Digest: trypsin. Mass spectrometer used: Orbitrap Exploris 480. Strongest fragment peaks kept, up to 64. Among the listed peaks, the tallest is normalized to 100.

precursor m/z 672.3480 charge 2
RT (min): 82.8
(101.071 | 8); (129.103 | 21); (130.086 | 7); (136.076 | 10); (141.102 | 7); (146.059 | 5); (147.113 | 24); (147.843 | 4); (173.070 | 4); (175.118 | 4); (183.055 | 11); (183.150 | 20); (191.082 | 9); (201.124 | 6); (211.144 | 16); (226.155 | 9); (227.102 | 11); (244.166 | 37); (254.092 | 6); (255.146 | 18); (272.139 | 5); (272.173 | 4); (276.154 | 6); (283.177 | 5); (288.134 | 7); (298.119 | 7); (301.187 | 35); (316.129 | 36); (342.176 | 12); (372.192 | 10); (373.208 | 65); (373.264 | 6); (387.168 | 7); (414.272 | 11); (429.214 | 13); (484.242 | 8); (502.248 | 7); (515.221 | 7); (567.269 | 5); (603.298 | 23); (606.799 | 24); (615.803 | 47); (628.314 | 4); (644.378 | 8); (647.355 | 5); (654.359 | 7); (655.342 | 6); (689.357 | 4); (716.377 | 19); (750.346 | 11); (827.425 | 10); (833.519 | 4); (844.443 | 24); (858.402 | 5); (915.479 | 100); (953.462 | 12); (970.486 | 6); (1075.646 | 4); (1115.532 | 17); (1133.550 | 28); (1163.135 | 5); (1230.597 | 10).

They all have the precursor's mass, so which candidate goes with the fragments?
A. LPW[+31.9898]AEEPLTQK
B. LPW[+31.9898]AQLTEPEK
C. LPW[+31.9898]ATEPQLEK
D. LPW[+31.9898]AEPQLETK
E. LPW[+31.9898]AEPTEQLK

Option B, LPW[+31.9898]AQLTEPEK. Count of matched b and y ions: 9 for A, 15 for B, 10 for C, 9 for D and 9 for E.

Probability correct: 90%
Labelled peaks: 915.48 (y8+) | 373.21 (y3+) | 615.80 (y10++) | 316.13 (internal PW[+31.9898]) | 1133.55 (y9+) | 844.44 (y7+) | 147.11 (y1+) | 606.80 (y10-H2O++) | 603.30 (y5+) | 129.10 (y1-H2O+) | 183.15 (a2+) | 716.38 (y6+) | 1115.53 (y9-H2O+) | 211.14 (b2+) | 429.21 (b3+) | 953.46 (b8-H2O+) | 227.10 (internal EP) | 1230.60 (y10+) | 827.43 (y7-NH3+) | 484.24 (y4-H2O+) | 101.07 (immonium Q) | 130.09 (y1-NH3+) | 502.25 (y4+) | 288.13 (internal PW[+31.9898]-CO) | 387.17 (internal PW[+31.9898]A) | 515.22 (internal PW[+31.9898]AQ) | 276.15 (y2+) | 567.27 (y9++) | 628.31 (b5+)